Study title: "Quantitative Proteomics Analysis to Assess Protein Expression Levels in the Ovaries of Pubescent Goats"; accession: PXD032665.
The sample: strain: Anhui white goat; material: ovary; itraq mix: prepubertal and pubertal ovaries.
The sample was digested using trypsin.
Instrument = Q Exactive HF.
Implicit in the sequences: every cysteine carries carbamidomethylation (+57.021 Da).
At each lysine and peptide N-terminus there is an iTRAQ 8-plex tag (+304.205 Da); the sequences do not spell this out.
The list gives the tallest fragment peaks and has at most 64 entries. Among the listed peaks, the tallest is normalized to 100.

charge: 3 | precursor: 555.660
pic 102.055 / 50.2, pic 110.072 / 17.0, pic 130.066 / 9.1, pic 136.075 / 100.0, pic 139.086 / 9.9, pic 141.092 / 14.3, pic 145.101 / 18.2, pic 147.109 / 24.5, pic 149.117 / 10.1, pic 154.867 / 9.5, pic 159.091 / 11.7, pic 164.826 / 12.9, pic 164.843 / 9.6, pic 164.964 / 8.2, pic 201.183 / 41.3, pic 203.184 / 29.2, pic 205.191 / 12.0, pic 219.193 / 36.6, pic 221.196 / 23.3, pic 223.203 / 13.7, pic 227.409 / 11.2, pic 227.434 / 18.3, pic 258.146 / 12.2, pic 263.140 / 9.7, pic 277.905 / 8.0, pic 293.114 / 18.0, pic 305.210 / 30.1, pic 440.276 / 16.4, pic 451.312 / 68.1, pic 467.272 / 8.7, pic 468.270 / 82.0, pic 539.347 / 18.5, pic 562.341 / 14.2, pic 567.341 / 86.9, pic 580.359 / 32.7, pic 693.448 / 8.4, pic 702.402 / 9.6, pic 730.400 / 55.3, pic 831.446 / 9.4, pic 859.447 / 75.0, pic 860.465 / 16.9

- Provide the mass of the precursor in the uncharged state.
  1663.958 Da [(m/z − 1.00728) × 3].

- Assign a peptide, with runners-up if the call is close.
  YVYELLEK
Estimated confidence: firm, 99%

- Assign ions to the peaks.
  102.06  imm. E
136.08  imm. Y
263.14  int(VY)
293.11  int(YE)
305.21  intact tag
440.28  a1
451.31  y1
468.27  b1
539.35  a2
562.34  y2-H2O
567.34  b2
580.36  y2
693.45  y3
702.40  a3
730.40  b3
831.45  a4
859.45  b4

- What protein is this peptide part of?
  Arb2 domain-containing protein (ARB2A, A0A8C2REX7), residues 108 to 115.

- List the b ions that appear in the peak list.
  b1, b2, b3 and b4.

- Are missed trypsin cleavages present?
  The peptide contains none.

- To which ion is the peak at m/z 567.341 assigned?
  m/z 567.341 represents b2, namely the first 2 residues (YV), charge 1+.